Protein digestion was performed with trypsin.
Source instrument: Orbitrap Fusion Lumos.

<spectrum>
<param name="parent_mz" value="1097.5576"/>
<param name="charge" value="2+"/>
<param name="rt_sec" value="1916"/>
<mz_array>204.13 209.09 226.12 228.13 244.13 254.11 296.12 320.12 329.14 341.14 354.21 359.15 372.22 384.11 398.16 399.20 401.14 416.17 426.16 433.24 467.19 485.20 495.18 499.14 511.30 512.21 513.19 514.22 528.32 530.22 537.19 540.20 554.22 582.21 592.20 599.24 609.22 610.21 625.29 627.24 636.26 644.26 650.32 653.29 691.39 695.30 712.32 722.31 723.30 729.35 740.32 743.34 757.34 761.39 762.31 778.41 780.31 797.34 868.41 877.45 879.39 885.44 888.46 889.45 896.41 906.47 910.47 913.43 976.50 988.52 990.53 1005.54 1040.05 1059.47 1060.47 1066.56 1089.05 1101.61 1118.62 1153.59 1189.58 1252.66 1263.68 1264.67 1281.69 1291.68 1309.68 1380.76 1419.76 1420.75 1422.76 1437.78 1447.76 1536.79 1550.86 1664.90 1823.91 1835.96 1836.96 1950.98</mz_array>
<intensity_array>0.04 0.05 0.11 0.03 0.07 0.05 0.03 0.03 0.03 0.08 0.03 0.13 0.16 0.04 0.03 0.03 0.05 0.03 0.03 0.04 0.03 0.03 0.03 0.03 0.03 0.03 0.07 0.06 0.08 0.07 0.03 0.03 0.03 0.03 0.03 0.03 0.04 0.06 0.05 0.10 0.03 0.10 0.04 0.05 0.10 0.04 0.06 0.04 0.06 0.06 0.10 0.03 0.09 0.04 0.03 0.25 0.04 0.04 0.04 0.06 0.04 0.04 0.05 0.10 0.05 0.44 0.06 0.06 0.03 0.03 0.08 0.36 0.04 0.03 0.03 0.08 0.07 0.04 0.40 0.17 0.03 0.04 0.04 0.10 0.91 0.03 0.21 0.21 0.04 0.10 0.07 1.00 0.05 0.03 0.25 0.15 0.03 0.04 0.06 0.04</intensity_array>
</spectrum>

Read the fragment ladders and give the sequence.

Taking the precursor at m/z 1097.5576 with its charge of 2+, we get a neutral mass of 2193.101 Da.

The y series is read from the C-terminus and starts from water plus a proton (19.018):
y2 204.13: +185.11 = a gap (could be G + K, in either order)
y4 372.22: +168.09 = a gap (could be A + P, in either order)
y5 528.32: +156.10 = R
y6 691.39: +163.07 = Y
y7 778.41: +87.02 = S
y8 906.47: +128.06 = Q
y9 1005.54: +99.07 = V
y10 1118.62: +113.08 = L/I
y11 1281.69: +163.07 = Y
y12 1380.76: +99.07 = V
y13 1437.78: +57.02 = G
y14 1550.86: +113.08 = L/I
y15 1664.90: +114.04 = N
y17 1835.96: +171.06 = a gap (could be G + N, in either order)
y18 1950.98: +115.02 = D
Between the last y ion and the whole peptide (MH+): 243.13 = a gap (could be D + K, or R + S, in either order)

b-ion ladder, read starting at the N-terminus, from a single proton (1.007):
b2 244.13: +243.12 = a gap (could be D + K, or R + S, in either order)
b3 359.15: +115.02 = D
b4 416.17: +57.02 = G
b5 530.22: +114.05 = N
b6 644.26: +114.04 = N
b7 757.34: +113.08 = L/I
b(n) 913.43: +156.09 = a gap (could be R, or G + V, in either order)
b(n) 1189.58: +276.15 = a gap (could be L/I + Y, in either order)

Putting the steps together: [gap 243.12]DGNNLGVYLVQSYR[gap 168.09][gap 185.11]. This is not a full sequence. L = Leu or Ile.

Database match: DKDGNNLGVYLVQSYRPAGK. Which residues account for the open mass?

DK weighs 243.122, for the gap of 243.12.
PA weighs 168.090, for the gap of 168.09.
GK weighs 185.116, for the gap of 185.11.
Whole peptide: calculated 2193.118 Da, measured 2193.101.

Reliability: 0.99
Fragment ions:
mz,ion
204.13,y2
226.12,b2-H2O
228.13,int(NL)
244.13,b2
341.14,b3-H2O
354.21,y4-H2O
359.15,b3
372.22,y4
398.16,b4-H2O
399.20,int(GNNL)
401.14,int(DGNN)
416.17,b4
433.24,int(LGVY)
511.30,y5-NH3
512.21,b5-H2O
513.19,b5-NH3
528.32,y5
530.22,b5
627.24,b6-NH3
644.26,b6
691.39,y6
729.35,a7
740.32,b7-NH3
757.34,b7
761.39,y7-NH3
778.41,y7
797.34,b8-NH3
885.44,a9
888.46,y8-H2O
889.45,y8-NH3
896.41,b9-NH3
906.47,y8
913.43,b9
988.52,y9-NH3
1005.54,y9
1040.05,y19^2
1059.47,b10-NH3
1060.47,b10-NH3 13C
1089.05,p-NH3^2
1118.62,y10
1189.58,b11
1263.68,y11-H2O
1264.67,y11-NH3
1281.69,y11
1380.76,y12
1419.76,y13-H2O
1420.75,y13-NH3
1437.78,y13
1550.86,y14
1664.90,y15
1835.96,y17
1836.96,y17 13C
1950.98,y18